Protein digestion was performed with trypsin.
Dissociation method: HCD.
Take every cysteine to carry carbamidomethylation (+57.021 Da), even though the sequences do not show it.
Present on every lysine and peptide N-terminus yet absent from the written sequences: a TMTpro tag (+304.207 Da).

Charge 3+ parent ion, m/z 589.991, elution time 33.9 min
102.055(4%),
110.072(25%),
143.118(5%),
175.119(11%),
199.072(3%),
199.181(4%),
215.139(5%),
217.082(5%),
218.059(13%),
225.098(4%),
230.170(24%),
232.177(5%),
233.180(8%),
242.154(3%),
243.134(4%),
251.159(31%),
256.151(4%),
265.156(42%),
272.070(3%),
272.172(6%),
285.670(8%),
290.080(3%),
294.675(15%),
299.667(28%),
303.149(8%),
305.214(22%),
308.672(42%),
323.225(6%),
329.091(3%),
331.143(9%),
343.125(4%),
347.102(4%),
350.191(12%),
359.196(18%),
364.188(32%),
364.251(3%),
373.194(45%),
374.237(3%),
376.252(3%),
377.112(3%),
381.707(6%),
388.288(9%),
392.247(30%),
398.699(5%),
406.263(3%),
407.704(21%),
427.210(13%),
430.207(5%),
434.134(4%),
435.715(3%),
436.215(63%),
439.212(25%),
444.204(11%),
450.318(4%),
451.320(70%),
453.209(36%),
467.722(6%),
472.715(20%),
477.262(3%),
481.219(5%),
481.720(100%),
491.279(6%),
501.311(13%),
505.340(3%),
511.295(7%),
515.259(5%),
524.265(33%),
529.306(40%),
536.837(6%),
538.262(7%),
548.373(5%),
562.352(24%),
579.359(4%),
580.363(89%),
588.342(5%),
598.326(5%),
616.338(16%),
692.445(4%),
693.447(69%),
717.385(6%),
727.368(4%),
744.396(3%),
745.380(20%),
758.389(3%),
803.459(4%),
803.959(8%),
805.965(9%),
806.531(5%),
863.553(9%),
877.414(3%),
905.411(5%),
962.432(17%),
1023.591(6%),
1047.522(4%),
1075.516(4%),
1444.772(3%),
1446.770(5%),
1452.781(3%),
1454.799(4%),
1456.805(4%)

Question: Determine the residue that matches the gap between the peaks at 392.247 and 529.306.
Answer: Subtraction gives 137.059, which matches the residue mass of histidine (H) (137.059).

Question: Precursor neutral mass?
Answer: The calculation (m/z − 1.00728) × 3 returns 1766.951 Da.

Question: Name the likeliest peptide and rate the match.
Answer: SHSECGIIEK - 99%

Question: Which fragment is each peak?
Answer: 102.055 [E immonium], 110.072 [H immonium], 199.072 [internal SE-H2O], 215.139 [internal IE-CO], 217.082 [internal SE], 218.059 [internal CG], 225.098 [internal HS], 243.134 [internal IE], 256.151 [b2-H2O++], 265.156 [b2++], 272.070 [internal EC-H2O], 290.080 [internal EC], 299.667 [b3-H2O++], 305.214 [cleaved tag], 308.672 [b3++], 329.091 [internal ECG-H2O], 331.143 [internal CGI], 347.102 [internal ECG], 364.188 [b4-H2O++], 364.251 [a1+], 373.194 [b4++], 377.112 [internal SEC], 392.247 [b1+], 434.134 [internal SECG], 444.204 [b5-H2O++], 451.320 [y1+], 453.209 [b5++], 472.715 [b6-H2O++], 481.720 [b6++], 501.311 [a2+], 511.295 [b2-H2O+], 529.306 [b2+], 538.262 [b7++], 562.352 [y2-H2O+], 580.363 [y2+], 588.342 [a3+], 598.326 [b3-H2O+], 616.338 [b3+], 693.447 [y3+], 717.385 [a4+], 727.368 [b4-H2O+], 745.380 [b4+], 806.531 [y4+], 863.553 [y5+], 877.414 [a5+], 905.411 [b5+], 962.432 [b6+], 1023.591 [y6+], 1047.522 [a7+], 1075.516 [b7+]

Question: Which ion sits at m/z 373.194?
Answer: The peak at m/z 373.194 belongs to b4++, i.e. the first 4 residues (SHSE), charge 2+.

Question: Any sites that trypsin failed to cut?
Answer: Count: 0.

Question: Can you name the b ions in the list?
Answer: b1, b2, b3, b4, b5, b6 and b7.